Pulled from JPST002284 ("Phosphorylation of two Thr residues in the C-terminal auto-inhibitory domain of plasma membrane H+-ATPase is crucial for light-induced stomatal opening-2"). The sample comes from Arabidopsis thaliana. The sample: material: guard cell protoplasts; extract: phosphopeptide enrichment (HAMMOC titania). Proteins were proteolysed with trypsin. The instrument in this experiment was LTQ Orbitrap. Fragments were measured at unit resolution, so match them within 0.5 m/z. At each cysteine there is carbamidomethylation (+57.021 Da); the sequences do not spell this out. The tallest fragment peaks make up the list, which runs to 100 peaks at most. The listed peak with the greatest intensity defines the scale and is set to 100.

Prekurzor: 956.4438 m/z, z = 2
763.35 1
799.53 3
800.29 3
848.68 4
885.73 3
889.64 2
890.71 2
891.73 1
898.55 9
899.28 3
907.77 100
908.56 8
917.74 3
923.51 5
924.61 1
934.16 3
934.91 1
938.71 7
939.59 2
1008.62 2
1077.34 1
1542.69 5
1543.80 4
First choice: TDSEVTSLAASSPARS(ph)PR (prob. 0.40); TDSEVTSLAASS(ph)PARSPR (prob. 0.10); something unlisted (prob. 0.50)
Too few site-determining ions to place the modification firmly.
Observed mass: 1910.873 Da
Ions assigned (first sequence): 763.35: y6, 799.53: y16-H3PO4++, 848.68: y16++, 907.77: precursor-H3PO4++, 1542.69: b16-H3PO4, 1543.80: b16-H3PO4 isotope